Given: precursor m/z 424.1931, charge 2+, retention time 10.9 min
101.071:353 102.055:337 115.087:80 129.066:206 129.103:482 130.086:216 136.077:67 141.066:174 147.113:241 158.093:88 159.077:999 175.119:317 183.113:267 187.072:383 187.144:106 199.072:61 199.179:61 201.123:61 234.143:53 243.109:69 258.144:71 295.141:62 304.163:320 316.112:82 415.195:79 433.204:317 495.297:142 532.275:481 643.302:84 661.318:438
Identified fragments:
175.119,y1
304.163,y2
433.204,y3
532.275,y4
661.318,y5
187.072,b2
316.112,b3
158.093,y1-NH3
643.302,y5-H2O
159.077,a2
415.195,precursor-H2O^2
102.055,immonium E
ID: DAEVEER
Confidence: 99%
Modified residues: none
Calculated monoisotopic mass: 846.3719 Da
Precursor error: -0.3 ppm
Bond coverage: 5 of 6
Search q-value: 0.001
Protein: DNA-binding protein SMUBP-2 (IGHMBP2, P38935)
Residues: 22-28
Organism: Homo sapiens

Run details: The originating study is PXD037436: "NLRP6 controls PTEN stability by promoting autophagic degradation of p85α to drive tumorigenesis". The material is from Homo sapiens. Sample conditions: treatment: Flag-p85α plasmid transfection; extract: anti-Flag immunoprecipitation, SDS-PAGE in-gel digest. Peptides were generated by digestion with trypsin. The measurements used Q Exactive as the mass spectrometer and HCD for fragmentation.